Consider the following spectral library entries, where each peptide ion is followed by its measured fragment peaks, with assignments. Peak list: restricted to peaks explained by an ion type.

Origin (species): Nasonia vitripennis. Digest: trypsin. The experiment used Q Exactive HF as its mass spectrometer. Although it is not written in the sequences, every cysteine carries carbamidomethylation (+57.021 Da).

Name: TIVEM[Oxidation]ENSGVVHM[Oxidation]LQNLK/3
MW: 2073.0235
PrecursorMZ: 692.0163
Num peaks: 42
147.113 11 y1
185.164 7 internal-IV-CO
187.144 100 a2
201.123 15 internal-VE-CO
213.159 2 internal-IV
215.139 46 b2
226.118 3 internal-SGV-H2O
228.134 2 internal-NL
229.118 9 internal-VE
244.130 2 internal-SGV
259.072 3 internal-EM[Oxidation]-H2O
260.197 6 y2
277.084 6 internal-EM[Oxidation]
314.206 6 b3
374.238 7 y3
376.153 2 internal-VEM[Oxidation]
443.247 2 b4
450.240 2 y7++
577.818 2 y10++
578.315 2 y10++ M+1
615.384 3 y5
621.336 3 y11++
678.354 6 y12++
698.422 3 y6-CH4SO
710.881 2 y13-CH4SO++
734.375 3 y13-NH3++
742.875 6 y13++
743.380 7 y13++ M+1
762.406 6 y6
784.398 11 y14-CH4SO++
807.882 3 y14-NH3++
816.397 13 y14++
848.921 11 y15-CH4SO++
871.911 3 y15-H2O++
872.408 6 y15-NH3++
880.920 13 y15++
898.452 18 y16-CH4SO++
899.470 21 y7
930.451 13 y16++
998.543 7 y8
1154.644 5 y10
1241.648 2 y11
Estimated confidence: 0.99

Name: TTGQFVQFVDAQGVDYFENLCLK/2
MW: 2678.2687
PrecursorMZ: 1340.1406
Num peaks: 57
186.087 11 internal-GQ
203.102 15 b2
260.197 4 y2
276.132 9 internal-QF
287.134 15 internal-TGQ
333.154 14 internal-GQF
370.171 10 b4-H2O
375.202 23 internal-QFV
388.181 26 b4
420.226 39 y3
432.223 12 internal-GQFV
434.202 9 internal-TGQF
490.228 12 internal-QFVD
507.255 9 a5
517.240 29 b5-H2O
518.227 12 b5-NH3
522.269 5 internal-FVQF
533.315 16 y4
535.249 26 b5
606.323 9 a6
616.311 25 b6-H2O
617.302 14 b6-NH3
634.314 29 b6
647.355 37 y5
744.359 14 b7-H2O
745.360 15 b7-NH3
762.372 25 b7
776.397 31 y6
891.438 17 b8-H2O
892.422 13 b8-NH3
909.435 19 b8
923.462 33 y7
990.499 10 b9-H2O
991.486 10 b9-NH3
1008.502 15 b9
1086.528 44 y8
1123.535 5 b10
1177.545 4 b11-NH3
1194.563 5 b11
1201.554 57 y9
1300.613 14 y10
1322.623 4 b12
1357.643 92 y11
1467.680 9 y12-H2O
1468.670 32 y12-NH3
1485.693 26 y12
1556.739 57 y13
1654.738 10 y14-NH3
1671.762 100 y14
1770.835 60 y15
1900.876 6 y16-NH3
1917.910 57 y16
2027.932 9 y17-H2O
2028.930 32 y17-NH3
2045.964 34 y17
2145.016 16 y18
2292.075 3 y19
Estimated confidence: 0.99

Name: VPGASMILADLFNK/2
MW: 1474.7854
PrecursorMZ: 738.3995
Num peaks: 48
104.053 11 immonium M
120.081 62 immonium F
129.102 49 y1-H2O
130.086 14 y1-NH3
147.112 30 y1
155.081 29 internal-PG
159.075 3 internal-AS
169.133 34 a2
187.070 3 internal-AD
197.128 24 b2
199.180 9 internal-IL-CO
201.123 13 internal-DL-CO
216.097 9 internal-GAS
226.118 57 internal-PGA
227.177 4 internal-IL
229.117 7 internal-DL
244.129 12 y2-NH3
254.149 14 b3
261.155 47 y2
262.118 4 internal-FN
297.192 19 a4
300.154 11 internal-LAD
313.150 21 internal-PGAS
325.185 17 b4
391.195 4 y3-NH3
408.222 21 y3
412.220 4 b5
413.239 4 internal-ILAD
444.189 26 internal-PGASM
521.308 34 y4
543.261 4 b6
557.273 29 internal-PGASMI
636.335 22 y5
656.344 13 b7
679.856 9 y13-H2O++
688.864 100 y13++
707.372 51 y6
769.419 7 b8
820.456 62 y7
933.540 47 y8
955.496 16 b10
1064.578 23 y9
1068.568 3 b11
1151.610 40 y10
1215.649 10 b12
1222.643 12 y11
1279.673 44 y12
1376.715 8 y13
Estimated confidence: 0.99

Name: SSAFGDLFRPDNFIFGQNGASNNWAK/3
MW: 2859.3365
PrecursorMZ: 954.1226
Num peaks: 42
200.139 12 y2-H2O
201.123 11 y2-NH3
218.150 18 y2
228.097 51 b3-H2O
246.108 28 b3
404.227 13 y3
474.197 13 internal-PDNF
518.277 15 y4
632.316 17 y5
647.309 11 y12++
654.305 16 b12++
678.319 14 b7
719.345 55 y6
727.837 36 b13++
784.375 11 b14++
790.385 22 y7
847.403 73 y8
944.419 14 y9-NH3
961.447 76 y9
981.477 48 b9
1018.490 11 y18++
1062.501 19 b20-H2O++
1072.479 20 y10-NH3
1089.512 17 y10
1092.034 15 y19++
1129.490 23 y11-NH3
1146.528 89 y11
1193.569 16 b11
1226.070 13 y22-NH3++
1234.596 40 y22++
1276.576 29 y12-NH3
1293.595 100 y12
1307.597 21 b12
1308.124 12 y23++
1308.615 38 y23++ M+1
1406.673 11 y13
1426.664 13 a13
1454.670 60 b13
1539.753 26 a14
1567.750 58 b14
1714.811 23 b15
1771.829 13 b16
Estimated confidence: 0.99

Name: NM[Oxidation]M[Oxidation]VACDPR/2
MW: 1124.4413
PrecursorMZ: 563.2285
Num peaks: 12
175.119 10 y1
255.143 3 y2-NH3
262.084 13 b2
272.171 100 y2
392.094 2 b3-NH3
394.145 2 internal-M[Oxidation]M[Oxidation]V
409.121 8 b3
547.223 3 y4
618.265 15 y5
717.332 9 y6
800.374 6 y7-CH4SO
864.363 3 y7
Estimated confidence: 0.99